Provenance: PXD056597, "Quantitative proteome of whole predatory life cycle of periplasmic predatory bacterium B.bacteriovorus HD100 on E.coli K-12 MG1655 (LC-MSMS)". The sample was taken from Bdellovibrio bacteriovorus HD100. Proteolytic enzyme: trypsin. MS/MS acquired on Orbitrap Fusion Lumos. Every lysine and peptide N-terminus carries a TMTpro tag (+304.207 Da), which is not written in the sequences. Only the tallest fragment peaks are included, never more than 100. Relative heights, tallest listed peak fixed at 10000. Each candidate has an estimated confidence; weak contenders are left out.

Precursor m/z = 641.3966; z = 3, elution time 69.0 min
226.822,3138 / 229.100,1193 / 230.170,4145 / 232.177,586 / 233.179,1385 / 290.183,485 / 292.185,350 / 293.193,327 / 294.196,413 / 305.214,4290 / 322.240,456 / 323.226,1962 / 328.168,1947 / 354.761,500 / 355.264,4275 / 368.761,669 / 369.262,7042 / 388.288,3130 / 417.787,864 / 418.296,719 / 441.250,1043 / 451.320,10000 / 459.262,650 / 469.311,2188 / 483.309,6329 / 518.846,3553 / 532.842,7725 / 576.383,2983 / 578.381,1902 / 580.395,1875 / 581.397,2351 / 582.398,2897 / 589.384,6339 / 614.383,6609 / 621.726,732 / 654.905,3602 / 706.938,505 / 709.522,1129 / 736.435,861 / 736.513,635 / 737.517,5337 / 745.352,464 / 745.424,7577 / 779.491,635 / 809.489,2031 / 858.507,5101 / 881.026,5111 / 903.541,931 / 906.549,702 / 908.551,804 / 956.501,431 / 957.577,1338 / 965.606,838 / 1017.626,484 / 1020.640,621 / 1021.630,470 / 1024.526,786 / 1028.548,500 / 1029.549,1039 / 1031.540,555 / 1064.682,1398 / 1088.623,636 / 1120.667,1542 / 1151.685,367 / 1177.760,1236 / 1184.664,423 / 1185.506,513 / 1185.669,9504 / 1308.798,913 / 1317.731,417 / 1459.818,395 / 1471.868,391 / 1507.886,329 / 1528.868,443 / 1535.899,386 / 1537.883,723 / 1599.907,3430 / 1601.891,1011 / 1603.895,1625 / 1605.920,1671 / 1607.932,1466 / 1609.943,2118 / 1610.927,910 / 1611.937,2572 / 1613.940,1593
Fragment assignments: 451.32 is y1 | 614.38 is y2 | 745.42 is y3 | 858.51 is y4 | 957.58 is y5 | 1088.62 is y6 | 1185.67 is y7 | 737.52 is b1 | 369.26 is b1²⁺ | 417.79 is b2²⁺ | 965.61 is b3 | 483.31 is b3²⁺ | 1064.68 is b4 | 532.84 is b4²⁺ | 1177.76 is b5 | 589.38 is b5²⁺ | 1308.80 is b6 | 654.91 is b6²⁺ | 1471.87 is b7 | 736.44 is b7²⁺ | 709.52 is a1 | 229.10 is int. PM | 328.17 is int. PMV | 441.25 is int. PMVI | 305.21 is cleaved tag
Possible peptides:
1. KPMVIMYK	high, 99%
Modifications: only the fixed ones
Formula: C71[13C]21H155N13[15N]6O19S2
Theoretical neutral mass: 1921.1715 Da
Error: -1.8 ppm
Explained intensity: 54%
Residues whose order the peaks leave open: none